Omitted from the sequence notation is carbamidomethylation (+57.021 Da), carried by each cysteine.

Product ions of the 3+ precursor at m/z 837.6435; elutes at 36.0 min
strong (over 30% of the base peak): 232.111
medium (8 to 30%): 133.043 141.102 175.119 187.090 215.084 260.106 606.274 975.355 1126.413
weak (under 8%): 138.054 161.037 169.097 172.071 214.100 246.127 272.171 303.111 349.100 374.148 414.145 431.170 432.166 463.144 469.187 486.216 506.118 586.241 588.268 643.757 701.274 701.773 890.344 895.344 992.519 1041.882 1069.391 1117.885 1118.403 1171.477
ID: CVNGMCICDDDYTGEDCRDR
Chance of being right: 0.99
Molecular formula: C94H147N31O40S5; Monoisotopic mass: 2509.9025 Da; Share of listed intensity explained: 77%; Cleavages seen: 10 of 19; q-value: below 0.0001; Protein: Tenascin (Tnc, Q80YX1); Organism: Mus musculus
Assignments: 232.111 -> a2 | 133.043 -> a1 | 260.106 -> b2 | 175.119 -> y1 | 1126.413 -> y18 2+ | 606.274 -> y4 | 975.355 -> y15 2+ | 586.241 -> y9 2+ | 374.148 -> b3 | 1069.391 -> y17 2+ | 895.344 -> y14 2+ | 1171.477 -> y9 | 643.757 -> y10 2+ | 303.111 -> internal NGM | 588.268 -> y4-H2O | 172.071 -> internal NG | 432.166 -> internal DCR | 414.145 -> b4-NH3 | 1117.885 -> y18-NH3 2+ | 349.100 -> internal GMC | 890.344 -> y7-NH3 | 463.144 -> internal NGMC | 506.118 -> internal CDDD | 701.773 -> y11 2+ iso1 | 701.274 -> y11 2+ | 431.170 -> b4

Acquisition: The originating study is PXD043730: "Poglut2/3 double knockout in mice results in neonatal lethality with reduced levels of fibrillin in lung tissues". This one is from Mus musculus. The proteins were cleaved with trypsin. The instrument in this experiment was Q Exactive; ions were fragmented by HCD.